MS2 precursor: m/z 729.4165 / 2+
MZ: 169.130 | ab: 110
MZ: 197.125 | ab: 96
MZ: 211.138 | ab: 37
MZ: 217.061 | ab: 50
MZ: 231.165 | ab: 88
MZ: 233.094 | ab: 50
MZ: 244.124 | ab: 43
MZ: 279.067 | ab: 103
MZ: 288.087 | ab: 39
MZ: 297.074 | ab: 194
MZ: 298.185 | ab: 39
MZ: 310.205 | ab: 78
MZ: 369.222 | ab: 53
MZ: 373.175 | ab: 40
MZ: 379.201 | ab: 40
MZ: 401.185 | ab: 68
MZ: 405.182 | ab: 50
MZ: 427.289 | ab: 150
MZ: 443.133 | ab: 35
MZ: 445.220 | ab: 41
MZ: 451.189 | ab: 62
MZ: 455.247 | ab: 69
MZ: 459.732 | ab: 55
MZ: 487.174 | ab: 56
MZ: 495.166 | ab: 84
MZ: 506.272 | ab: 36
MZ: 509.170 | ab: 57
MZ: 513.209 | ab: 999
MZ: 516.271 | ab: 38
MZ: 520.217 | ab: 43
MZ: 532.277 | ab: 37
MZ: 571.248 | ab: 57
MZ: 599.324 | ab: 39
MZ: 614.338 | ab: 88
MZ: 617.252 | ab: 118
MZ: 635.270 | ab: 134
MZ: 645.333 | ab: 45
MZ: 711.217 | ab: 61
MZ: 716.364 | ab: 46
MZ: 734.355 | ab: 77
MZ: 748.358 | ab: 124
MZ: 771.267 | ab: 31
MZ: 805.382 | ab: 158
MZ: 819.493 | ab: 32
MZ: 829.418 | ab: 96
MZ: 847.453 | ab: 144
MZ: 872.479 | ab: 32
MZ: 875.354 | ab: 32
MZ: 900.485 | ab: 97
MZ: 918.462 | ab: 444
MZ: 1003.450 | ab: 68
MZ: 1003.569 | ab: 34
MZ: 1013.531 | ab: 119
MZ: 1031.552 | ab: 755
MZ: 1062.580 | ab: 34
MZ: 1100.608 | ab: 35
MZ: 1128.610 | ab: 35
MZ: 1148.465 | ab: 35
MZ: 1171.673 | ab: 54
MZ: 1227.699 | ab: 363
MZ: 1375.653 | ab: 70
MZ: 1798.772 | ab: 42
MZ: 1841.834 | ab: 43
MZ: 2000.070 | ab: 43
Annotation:
231.165 y(2)
427.289 y(4)
211.138 b(2)
298.185 b(3)
532.277 b(5)
748.358 b(7)
847.453 b(8)
918.462 b(9)
1031.552 b(10)
1128.610 b(11)
1227.699 b(12)
829.418 b(8)-H2O
900.485 b(9)-H2O
1013.531 b(10)-H2O
1003.569 a(10)
1100.608 a(11)
451.189 internal SFTD
635.270 internal PSSFTD
ID: IPSSFTDVALPVLV (prob. 0.98)
Calculated mass: 1456.8177 Da; Mass error: +0.5 ppm; Explained intensity: 43%; Protein match: Transmembrane protein 87B (TMEM87B, Q96K49); Taxon: Homo sapiens; Observed mass: 1456.818 Da; Order not fixed by the main ion series: I1-P2, S4-F5, T6-D7, L13-V14

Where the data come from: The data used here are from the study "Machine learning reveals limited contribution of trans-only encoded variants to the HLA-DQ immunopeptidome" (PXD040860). The biological source of the sample is Homo sapiens. Sample details: run type: fraction series; strain: IHW09093; material: HLA-homozygous B lymphoblastoid cells; medium: RPMI with 15% fetal bovine serum and sodium pyruvate; extract: HLA-DQ-bound peptides (SPVL3 antibody affinity eluate); fraction: RP-HPLC fraction 27. Keep in mind that nobody digested this sample with a protease before measuring it. Acquisition instrument: TripleTOF 5600.